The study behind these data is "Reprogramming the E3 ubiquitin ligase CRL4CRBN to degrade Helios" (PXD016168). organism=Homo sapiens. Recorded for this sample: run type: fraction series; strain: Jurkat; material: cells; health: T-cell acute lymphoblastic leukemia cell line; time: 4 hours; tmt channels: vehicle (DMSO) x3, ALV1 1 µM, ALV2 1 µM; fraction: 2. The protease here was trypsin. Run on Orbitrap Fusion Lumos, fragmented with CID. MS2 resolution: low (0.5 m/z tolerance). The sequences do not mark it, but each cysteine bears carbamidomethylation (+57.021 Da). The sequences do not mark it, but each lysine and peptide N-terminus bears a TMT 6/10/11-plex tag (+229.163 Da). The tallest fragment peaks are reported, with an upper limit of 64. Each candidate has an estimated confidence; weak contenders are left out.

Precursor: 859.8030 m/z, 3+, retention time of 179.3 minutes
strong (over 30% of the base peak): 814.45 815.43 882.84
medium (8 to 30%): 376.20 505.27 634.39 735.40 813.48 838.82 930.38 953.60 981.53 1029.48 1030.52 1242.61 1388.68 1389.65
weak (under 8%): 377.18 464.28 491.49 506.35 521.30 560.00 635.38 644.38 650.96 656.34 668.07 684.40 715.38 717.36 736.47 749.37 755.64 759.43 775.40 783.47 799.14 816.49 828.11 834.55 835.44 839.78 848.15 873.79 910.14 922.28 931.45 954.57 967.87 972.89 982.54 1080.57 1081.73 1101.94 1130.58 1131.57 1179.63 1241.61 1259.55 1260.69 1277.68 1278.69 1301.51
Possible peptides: {"GEEVAVPPGLVGYVM[Oxidation]VTEEK": "99%"}
PTMs: oxidation on M15 | Molecular formula: C110[13C]8H191N23[15N]2O36S | Monoisotopic mass: 2576.3813 Da | Cleavages seen: 12 of 19 | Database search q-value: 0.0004 | Protein match: Ribonuclease H2 subunit C (RNASEH2C, Q8TDP1) | Position in protein: 70-89 | Precursor neutral mass: 2576.387 Da | Order not fixed by the main ion series: G1-V4, P7-V11
Interpreted peaks:
814.45,b6
815.43,b6 M+1
882.84,y14++
735.40,y4
505.27,y2
376.20,y1
634.39,y3
981.53,y6
834.55,y5
736.47,y4 M+1
749.37,b13++
1080.57,y7
982.54,y6 M+1
1277.68,b11
644.38,b4
506.35,y2 M+1
717.36,y4-H2O
635.38,y3 M+1
715.38,b5
377.18,y1 M+1
835.44,y5 M+1
668.07,b12++